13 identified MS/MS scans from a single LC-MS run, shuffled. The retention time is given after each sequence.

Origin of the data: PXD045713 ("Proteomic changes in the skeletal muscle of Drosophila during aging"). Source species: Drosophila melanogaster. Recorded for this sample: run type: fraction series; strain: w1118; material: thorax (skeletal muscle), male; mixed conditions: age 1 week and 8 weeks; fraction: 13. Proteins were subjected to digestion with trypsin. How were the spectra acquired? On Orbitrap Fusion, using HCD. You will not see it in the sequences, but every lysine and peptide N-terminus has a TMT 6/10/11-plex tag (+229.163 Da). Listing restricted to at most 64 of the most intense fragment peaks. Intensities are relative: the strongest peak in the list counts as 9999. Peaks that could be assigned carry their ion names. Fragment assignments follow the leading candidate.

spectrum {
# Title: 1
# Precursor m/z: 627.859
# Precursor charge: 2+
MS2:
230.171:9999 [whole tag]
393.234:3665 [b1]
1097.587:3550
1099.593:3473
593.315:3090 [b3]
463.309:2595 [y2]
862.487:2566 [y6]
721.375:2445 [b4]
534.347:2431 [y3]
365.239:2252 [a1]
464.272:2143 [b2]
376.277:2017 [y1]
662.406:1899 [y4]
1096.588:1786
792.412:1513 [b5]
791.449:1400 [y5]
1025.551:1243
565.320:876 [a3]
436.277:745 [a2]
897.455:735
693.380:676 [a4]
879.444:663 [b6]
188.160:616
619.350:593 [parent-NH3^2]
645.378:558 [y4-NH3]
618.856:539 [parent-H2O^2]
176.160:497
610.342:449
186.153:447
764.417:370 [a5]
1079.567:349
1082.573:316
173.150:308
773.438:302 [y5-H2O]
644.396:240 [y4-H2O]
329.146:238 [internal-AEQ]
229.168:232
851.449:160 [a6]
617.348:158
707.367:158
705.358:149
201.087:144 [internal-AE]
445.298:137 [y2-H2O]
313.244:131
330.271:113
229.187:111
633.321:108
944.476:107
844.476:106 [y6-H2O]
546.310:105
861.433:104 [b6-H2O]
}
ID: YAEQASK (secure, 99%)
Retention time: 29.7 min

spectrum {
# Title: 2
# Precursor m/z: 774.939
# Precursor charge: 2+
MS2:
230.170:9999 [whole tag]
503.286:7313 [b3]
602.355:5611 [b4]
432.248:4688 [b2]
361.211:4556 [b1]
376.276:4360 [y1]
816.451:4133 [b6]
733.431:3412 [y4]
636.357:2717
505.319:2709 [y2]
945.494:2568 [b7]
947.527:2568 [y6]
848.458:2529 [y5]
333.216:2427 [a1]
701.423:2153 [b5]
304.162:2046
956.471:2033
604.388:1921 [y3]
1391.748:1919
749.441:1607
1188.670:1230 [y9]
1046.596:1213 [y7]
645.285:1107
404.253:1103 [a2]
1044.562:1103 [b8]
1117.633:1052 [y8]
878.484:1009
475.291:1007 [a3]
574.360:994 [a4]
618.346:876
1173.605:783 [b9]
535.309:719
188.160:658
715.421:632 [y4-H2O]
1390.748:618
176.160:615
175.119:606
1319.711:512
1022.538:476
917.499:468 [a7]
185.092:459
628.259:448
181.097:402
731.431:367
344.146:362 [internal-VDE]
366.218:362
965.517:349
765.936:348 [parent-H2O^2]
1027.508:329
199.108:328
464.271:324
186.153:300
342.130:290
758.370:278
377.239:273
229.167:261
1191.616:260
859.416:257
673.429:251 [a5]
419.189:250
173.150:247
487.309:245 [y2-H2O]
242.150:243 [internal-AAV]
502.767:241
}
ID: MAAVVDEVEK (secure, 99%)
Probable co-eluting peptide: FSATIESGATTAPTLPEDER, charge 3, m/z 774.73; its peaks: 175.119 = y1 | 304.162 = y2 | 419.189 = y3 | 464.271 = b2 | 535.309 = b3 | 636.357 = b4 | 645.285 = y5 | 749.441 = b5 | 758.370 = y6 | 859.416 = y7 | 878.484 = b6 | 956.471 = y8 | 965.517 = b7 | 1022.538 = b8 | 1027.508 = y9
Retention time: 70.4 min

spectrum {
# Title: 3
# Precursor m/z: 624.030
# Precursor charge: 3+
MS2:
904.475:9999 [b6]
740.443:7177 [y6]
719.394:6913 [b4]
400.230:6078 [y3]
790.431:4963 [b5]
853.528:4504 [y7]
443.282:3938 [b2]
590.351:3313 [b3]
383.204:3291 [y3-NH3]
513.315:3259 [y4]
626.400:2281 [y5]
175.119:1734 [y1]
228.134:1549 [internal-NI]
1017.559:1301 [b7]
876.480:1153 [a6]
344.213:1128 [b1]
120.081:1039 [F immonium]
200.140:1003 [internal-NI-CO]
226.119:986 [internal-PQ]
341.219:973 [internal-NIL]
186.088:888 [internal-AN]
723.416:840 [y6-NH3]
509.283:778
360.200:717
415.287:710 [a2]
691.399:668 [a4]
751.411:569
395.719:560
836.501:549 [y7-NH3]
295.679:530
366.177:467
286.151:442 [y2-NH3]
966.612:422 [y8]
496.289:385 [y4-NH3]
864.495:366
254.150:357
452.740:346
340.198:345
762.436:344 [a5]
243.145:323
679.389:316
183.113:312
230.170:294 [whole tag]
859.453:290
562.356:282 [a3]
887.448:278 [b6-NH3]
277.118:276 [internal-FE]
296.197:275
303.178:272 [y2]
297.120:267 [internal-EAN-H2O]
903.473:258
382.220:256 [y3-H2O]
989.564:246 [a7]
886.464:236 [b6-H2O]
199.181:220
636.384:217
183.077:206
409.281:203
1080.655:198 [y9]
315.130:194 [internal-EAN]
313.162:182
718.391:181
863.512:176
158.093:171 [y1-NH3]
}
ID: NVFEANILNLLPQR (secure, 99%)
Retention time: 132.2 min

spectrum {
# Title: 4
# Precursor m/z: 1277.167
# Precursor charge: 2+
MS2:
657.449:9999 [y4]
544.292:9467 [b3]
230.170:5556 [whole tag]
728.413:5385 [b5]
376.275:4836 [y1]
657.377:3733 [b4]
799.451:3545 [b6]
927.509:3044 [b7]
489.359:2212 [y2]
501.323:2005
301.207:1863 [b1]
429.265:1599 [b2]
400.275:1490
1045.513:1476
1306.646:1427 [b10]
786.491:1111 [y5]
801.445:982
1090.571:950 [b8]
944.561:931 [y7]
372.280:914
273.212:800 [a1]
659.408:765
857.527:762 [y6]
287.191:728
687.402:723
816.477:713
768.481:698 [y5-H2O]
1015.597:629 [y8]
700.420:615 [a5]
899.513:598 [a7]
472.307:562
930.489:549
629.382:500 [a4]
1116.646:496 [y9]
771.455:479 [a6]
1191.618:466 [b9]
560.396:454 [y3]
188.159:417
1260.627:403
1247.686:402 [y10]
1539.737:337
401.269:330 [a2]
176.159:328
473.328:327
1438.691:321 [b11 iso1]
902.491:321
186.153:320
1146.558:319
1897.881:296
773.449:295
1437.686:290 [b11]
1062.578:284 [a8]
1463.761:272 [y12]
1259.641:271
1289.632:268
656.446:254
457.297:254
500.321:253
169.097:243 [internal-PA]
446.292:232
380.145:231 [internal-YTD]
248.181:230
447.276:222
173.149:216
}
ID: AQDLAAQYTDMTASAEPAIK (secure, 99%)
Retention time: 84.1 min

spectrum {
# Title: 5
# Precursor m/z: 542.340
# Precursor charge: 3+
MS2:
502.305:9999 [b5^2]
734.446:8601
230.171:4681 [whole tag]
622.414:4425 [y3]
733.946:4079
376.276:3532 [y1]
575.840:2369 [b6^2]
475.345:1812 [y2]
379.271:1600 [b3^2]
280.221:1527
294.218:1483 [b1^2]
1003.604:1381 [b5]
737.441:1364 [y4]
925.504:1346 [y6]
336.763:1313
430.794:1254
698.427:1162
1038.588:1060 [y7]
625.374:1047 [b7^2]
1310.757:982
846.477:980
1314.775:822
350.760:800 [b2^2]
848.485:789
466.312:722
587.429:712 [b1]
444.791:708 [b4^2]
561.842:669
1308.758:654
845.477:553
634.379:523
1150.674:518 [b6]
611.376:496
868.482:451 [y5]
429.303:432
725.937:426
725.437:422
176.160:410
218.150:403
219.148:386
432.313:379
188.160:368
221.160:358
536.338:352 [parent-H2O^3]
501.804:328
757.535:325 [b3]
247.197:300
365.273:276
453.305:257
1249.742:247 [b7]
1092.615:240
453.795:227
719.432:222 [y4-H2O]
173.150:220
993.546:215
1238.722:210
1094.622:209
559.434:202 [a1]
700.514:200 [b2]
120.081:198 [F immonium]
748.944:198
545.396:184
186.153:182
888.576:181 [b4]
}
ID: KLGMDFVK (secure, 99%)
Retention time: 70.6 min

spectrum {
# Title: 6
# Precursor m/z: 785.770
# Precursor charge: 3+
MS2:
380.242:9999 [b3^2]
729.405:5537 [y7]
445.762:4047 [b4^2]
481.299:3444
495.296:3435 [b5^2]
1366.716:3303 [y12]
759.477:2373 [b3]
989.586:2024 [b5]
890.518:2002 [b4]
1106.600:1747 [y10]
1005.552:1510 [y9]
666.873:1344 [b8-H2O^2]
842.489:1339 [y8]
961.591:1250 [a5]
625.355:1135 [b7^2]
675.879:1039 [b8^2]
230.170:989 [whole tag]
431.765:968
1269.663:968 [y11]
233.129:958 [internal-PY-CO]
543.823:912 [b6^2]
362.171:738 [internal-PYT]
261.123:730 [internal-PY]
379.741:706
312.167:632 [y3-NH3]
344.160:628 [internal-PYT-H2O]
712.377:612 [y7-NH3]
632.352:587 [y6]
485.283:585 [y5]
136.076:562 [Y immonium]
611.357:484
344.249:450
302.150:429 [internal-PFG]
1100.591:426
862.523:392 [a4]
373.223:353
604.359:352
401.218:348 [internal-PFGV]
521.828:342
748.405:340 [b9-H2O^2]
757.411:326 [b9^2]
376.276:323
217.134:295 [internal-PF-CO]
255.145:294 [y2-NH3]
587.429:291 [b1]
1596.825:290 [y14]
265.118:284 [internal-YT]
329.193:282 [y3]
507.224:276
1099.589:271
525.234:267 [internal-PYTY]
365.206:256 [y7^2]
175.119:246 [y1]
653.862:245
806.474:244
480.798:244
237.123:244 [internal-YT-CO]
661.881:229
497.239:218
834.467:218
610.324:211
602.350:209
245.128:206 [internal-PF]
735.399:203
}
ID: KGDMVPYTYLPFGVGPR (secure, 99%)
Retention time: 105.5 min

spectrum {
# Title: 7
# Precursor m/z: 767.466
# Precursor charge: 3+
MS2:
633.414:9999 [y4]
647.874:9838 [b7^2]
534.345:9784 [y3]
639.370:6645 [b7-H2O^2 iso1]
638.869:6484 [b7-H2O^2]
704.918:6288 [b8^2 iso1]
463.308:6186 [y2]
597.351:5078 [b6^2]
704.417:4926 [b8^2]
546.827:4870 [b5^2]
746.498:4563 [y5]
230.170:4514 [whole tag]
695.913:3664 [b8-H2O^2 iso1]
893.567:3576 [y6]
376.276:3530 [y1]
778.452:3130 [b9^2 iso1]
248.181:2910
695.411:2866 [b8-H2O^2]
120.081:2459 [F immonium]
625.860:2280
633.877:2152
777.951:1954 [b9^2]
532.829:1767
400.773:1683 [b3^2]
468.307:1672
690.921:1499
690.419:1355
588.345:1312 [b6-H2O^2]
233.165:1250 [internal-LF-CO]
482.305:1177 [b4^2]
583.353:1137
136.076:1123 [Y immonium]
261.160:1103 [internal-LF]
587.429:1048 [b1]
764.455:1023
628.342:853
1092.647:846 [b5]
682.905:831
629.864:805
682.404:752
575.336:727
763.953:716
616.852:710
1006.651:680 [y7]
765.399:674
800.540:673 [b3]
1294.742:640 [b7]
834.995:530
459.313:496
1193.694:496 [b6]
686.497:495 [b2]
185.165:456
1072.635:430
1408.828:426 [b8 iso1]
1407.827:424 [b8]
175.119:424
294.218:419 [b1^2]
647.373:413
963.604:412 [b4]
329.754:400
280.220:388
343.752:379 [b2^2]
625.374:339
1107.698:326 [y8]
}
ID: KVNYETTLFIVASK (secure, 99%)
Retention time: 101.0 min

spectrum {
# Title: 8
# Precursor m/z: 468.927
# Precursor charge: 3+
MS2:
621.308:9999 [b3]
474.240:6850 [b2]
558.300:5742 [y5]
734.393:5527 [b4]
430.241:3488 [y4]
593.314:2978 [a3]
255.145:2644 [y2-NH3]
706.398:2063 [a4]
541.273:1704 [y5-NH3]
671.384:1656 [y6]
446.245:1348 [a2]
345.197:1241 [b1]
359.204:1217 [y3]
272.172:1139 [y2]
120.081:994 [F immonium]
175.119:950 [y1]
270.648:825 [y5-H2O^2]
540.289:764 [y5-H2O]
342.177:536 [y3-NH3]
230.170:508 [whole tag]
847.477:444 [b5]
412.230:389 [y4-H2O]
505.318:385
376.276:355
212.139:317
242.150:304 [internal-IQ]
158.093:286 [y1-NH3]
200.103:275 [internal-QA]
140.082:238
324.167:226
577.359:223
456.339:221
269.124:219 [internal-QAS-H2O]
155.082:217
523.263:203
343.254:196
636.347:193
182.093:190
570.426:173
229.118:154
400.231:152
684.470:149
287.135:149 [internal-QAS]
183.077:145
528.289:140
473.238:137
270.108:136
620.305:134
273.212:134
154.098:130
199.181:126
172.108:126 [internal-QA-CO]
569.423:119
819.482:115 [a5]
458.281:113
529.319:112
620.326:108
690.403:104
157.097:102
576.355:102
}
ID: DEFLIQASPR (secure, 99%)
Retention time: 63.3 min

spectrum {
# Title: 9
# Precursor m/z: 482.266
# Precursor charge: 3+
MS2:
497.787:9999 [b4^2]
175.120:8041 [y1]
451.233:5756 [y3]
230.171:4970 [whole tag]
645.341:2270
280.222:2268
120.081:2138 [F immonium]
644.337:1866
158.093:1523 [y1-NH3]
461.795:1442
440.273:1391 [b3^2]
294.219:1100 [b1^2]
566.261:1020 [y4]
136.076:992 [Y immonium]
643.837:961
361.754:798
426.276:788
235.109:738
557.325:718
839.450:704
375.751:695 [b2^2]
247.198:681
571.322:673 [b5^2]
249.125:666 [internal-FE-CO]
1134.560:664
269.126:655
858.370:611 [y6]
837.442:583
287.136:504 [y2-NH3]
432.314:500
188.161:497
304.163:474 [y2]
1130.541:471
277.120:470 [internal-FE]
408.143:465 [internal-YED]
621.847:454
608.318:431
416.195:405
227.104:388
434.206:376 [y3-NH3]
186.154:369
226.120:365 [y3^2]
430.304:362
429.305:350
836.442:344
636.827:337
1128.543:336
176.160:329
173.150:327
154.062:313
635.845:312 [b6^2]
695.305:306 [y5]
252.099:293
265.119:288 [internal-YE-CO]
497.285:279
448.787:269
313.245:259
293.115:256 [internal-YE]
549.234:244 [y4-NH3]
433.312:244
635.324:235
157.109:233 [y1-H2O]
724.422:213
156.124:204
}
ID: KYEDFER (secure, 99%)
Retention time: 31.9 min

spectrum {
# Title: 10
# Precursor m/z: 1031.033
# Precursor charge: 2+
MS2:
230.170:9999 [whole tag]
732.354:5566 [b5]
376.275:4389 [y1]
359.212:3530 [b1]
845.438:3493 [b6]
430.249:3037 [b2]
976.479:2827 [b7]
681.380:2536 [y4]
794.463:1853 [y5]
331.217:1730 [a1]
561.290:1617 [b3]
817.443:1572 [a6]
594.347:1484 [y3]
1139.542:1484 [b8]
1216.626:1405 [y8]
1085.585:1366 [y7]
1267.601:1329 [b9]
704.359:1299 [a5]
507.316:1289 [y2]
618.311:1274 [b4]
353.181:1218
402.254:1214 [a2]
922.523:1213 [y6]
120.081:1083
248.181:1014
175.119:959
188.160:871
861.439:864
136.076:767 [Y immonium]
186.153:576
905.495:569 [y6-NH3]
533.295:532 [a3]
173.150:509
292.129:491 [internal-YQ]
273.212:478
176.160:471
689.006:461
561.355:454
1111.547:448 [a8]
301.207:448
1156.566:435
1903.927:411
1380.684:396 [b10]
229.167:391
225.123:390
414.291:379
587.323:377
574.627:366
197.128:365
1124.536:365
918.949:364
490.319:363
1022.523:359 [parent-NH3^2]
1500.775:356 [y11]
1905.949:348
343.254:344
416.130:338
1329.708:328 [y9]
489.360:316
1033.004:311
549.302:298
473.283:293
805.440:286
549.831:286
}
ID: EAMGNIMYQLSSMK (secure, 99%)
Retention time: 112.1 min

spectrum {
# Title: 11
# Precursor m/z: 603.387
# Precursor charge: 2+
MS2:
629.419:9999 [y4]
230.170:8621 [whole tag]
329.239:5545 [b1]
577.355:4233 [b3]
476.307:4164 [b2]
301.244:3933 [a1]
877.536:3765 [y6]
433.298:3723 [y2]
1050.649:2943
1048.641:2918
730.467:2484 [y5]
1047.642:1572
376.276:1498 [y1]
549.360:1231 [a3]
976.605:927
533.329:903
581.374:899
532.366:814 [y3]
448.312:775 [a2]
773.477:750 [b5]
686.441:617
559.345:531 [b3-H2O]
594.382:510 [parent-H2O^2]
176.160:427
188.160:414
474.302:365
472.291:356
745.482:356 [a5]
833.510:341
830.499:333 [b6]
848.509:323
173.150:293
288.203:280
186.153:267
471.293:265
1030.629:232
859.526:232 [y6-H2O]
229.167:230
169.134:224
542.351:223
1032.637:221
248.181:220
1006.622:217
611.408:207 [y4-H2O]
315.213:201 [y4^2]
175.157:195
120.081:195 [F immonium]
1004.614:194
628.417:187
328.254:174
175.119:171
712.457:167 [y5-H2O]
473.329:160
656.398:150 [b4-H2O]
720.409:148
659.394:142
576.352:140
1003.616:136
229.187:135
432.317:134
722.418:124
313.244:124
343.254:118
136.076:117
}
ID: VFTPVGK (secure, 99%)
Retention time: 62.1 min

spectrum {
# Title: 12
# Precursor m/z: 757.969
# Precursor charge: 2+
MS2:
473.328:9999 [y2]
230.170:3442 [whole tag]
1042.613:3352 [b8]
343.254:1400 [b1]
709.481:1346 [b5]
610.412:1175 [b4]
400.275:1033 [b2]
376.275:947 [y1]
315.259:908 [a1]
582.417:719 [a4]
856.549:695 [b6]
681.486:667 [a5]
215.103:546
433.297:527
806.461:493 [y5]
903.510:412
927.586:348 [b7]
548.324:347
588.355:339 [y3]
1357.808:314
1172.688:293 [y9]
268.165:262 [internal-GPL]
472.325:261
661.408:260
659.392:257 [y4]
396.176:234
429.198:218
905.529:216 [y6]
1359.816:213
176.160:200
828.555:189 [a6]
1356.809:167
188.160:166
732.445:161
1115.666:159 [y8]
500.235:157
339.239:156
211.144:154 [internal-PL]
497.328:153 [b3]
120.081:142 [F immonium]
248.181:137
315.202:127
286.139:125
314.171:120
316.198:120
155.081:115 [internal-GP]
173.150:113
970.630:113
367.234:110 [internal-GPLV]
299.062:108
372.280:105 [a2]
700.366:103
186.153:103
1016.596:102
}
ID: LGPLVFADPK (secure, 99%)
Retention time: 108.4 min

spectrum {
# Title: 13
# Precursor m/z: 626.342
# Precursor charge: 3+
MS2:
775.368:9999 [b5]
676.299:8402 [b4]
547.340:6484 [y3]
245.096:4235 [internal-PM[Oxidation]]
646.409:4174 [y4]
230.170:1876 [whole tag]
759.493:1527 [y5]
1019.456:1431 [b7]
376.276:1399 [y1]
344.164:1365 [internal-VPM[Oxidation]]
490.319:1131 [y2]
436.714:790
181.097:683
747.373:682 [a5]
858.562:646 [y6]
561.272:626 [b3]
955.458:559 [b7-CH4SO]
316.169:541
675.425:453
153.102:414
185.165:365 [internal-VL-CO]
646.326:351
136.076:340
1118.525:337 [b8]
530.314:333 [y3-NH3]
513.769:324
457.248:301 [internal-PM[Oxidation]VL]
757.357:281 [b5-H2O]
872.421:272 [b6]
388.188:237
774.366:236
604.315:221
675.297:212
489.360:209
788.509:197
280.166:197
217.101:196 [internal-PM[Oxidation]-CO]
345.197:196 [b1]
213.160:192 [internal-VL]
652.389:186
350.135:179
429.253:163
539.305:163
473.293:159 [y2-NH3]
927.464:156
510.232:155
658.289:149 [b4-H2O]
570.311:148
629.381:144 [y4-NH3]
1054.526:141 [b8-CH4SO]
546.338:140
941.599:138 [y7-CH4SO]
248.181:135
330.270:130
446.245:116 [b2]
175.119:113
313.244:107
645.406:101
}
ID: DTDDVPM[Oxidation]VLVGNK (secure, 99%)
Retention time: 70.1 min